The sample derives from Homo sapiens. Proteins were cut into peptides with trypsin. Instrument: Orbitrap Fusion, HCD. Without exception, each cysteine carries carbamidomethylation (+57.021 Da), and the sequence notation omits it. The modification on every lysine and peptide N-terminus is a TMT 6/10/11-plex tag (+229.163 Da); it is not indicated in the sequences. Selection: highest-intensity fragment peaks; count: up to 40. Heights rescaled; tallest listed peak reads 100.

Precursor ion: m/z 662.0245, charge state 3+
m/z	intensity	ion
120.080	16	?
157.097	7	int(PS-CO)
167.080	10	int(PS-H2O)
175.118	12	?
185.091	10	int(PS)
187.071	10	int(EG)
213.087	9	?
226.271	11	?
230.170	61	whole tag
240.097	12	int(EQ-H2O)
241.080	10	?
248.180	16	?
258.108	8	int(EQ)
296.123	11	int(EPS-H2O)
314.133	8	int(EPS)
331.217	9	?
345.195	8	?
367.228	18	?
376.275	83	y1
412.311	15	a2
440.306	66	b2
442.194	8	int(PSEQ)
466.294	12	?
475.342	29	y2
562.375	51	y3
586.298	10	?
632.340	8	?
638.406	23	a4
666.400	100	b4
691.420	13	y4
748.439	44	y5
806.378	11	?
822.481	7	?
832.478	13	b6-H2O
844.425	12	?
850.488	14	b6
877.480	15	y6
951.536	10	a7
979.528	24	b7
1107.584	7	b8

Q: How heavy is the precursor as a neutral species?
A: First m/z − 1.00728, then × 3: 1983.052 Da.

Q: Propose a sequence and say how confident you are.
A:
- PLPEPSEQEGESVK 99%

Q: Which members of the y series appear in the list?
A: y1, y2, y3, y4, y5 and y6.